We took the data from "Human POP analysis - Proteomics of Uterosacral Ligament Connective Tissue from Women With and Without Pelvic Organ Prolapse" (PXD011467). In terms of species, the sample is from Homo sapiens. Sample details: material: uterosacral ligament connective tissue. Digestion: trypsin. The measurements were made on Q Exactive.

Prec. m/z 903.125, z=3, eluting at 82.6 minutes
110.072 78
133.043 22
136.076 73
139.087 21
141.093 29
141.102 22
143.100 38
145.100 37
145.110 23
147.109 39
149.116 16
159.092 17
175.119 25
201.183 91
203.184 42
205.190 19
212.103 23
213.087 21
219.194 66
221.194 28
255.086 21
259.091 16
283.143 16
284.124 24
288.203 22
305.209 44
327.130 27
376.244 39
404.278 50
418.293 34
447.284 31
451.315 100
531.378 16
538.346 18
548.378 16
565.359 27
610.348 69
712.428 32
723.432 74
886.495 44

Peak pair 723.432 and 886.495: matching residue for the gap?
Gap of 163.063 observed, consistent with residue mass 163.063 for tyrosine (Y).

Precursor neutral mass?
2706.353 Da, where the mass equals 3 times (m/z − 1.00728).

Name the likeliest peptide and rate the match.
1. [iTRAQ8plex]-AAYIYFTDFC[Carbamidomethyl]PDNLFNK[iTRAQ8plex] (prob. 99%)

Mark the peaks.
133.043  C(cam) immonium
136.076  Y immonium
305.209  tag ion
327.130  int PDN
447.284  b(2)
451.315  y(1)
565.359  y(2)
610.348  b(3)
712.428  y(3)
723.432  b(4)
886.495  b(5)

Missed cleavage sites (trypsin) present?
No.

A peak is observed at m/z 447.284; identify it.
m/z 447.284: b(2), the first 2 residues (AA), charge 1+.